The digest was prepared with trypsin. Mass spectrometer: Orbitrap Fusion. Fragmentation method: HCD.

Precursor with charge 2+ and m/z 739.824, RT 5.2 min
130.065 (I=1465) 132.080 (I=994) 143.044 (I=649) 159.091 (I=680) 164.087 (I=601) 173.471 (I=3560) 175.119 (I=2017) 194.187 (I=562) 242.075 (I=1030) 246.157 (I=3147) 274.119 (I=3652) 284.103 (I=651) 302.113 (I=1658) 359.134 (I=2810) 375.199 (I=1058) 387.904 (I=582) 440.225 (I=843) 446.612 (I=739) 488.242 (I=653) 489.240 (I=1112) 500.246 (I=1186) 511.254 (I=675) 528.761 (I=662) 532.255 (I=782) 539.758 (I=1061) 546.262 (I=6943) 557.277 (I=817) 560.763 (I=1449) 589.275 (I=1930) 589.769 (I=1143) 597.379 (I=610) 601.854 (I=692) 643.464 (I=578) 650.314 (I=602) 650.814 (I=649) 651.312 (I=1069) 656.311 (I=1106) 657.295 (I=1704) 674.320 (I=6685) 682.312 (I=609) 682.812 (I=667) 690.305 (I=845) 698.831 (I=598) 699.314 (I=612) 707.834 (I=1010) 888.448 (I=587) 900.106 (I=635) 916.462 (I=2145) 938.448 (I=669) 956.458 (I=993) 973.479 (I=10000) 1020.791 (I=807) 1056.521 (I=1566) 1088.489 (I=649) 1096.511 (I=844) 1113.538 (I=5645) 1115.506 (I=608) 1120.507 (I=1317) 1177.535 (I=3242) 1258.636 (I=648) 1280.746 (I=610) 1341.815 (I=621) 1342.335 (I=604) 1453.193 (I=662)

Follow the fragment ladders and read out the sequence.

For the precursor at m/z 739.824 in charge state 2+, the neutral mass is 1477.633 Da.

In the y series, reading runs from the C-terminus and begins at water plus a proton (19.018):
y1 175.119: +156.101 = R
y2 246.157: +71.038 = A
y3 375.199: +129.042 = E
y4 489.240: +114.041 = N
y5 546.262: +57.022 = G
y6 674.320: +128.058 = Q
y 916.462: +242.142 = maybe E + L/I, or K + N; order not shown
y 973.479: +57.017 = G
y 1120.507: +147.028 = M(+15.99)
y 1177.535: +57.028 = G
Gap between the last y ion and the whole peptide (MH+): 301.11 = maybe D + W; order not shown

b ladder from the N-terminus, baseline proton = 1.007:
b2 302.113: +301.106 = maybe D + W; order not shown
b3 359.134: +57.021 = G

These singly charged ions give only part of the sequence: {301.106}GM[Oxidation]G{242.142}QGNEAR.

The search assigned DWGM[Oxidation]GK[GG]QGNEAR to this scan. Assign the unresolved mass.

DW accounts for the 301.106 gap (calc. 301.106).
K[GG] accounts for the 242.142 gap (calc. 242.138).
The whole peptide comes to 1477.637 Da, against 1477.633 measured.

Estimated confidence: confident, 99%
Fragment annotation: {"175.119": "y1", "246.157": "y2", "375.199": "y3", "489.240": "y4", "546.262": "y5", "674.320": "y6", "916.462": "y7", "973.479": "y8", "1120.507": "y9", "560.763": "y9^2+", "1177.535": "y10", "589.275": "y10^2+", "682.312": "y11^2+", "302.113": "b2", "359.134": "b3", "656.311": "y6-H2O", "657.295": "y6-NH3", "956.458": "y8-NH3", "1056.521": "y9-CH4SO", "528.761": "y9-CH4SO^2+", "1113.538": "y10-CH4SO", "650.314": "y11-CH4SO^2+", "284.103": "b2-H2O", "274.119": "a2", "159.091": "Imm-W", "650.814": "y11-CH4SO^2+ 13C", "682.812": "y11^2+ 13C"}